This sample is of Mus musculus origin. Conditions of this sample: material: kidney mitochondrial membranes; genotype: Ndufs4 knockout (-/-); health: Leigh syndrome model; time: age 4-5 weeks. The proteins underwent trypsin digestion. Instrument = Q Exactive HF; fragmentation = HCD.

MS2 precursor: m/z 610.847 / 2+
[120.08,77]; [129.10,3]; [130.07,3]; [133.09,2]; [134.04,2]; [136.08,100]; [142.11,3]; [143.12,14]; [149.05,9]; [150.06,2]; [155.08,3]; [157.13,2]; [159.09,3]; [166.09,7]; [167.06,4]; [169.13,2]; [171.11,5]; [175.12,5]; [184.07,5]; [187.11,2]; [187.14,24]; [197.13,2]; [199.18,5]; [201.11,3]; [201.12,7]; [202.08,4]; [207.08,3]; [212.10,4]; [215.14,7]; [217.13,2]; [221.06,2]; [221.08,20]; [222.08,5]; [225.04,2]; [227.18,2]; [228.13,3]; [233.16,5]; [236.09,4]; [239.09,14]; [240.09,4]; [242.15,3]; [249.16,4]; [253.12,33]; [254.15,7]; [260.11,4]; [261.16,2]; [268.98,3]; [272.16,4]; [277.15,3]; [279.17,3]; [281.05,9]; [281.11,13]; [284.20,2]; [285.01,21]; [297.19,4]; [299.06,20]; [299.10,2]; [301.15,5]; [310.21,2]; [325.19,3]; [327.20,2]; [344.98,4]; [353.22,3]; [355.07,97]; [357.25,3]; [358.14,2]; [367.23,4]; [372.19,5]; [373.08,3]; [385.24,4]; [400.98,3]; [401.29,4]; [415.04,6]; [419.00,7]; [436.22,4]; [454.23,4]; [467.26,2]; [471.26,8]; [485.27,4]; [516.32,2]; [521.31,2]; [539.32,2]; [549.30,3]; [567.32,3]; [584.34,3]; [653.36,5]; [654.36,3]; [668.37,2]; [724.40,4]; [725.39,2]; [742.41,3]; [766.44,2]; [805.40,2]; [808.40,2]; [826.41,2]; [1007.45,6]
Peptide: AVSNVIASLIYA, 0.75
Precursor neutral mass: 1219.679 Da
Annotated peaks: 136.08: immonium Y, 143.12: a2, 171.11: b2, 253.12: y2, 254.15: int(IAS-H2O), 272.16: int(IAS), 284.20: int(VIA), 301.15: int(VSN), 327.20: int(NVI), 372.19: b4, 385.24: int(IASL), 454.23: b5-NH3, 471.26: b5, 567.32: b6-NH3, 584.34: b6, 724.40: b8-H2O, 725.39: b8-NH3, 742.41: b8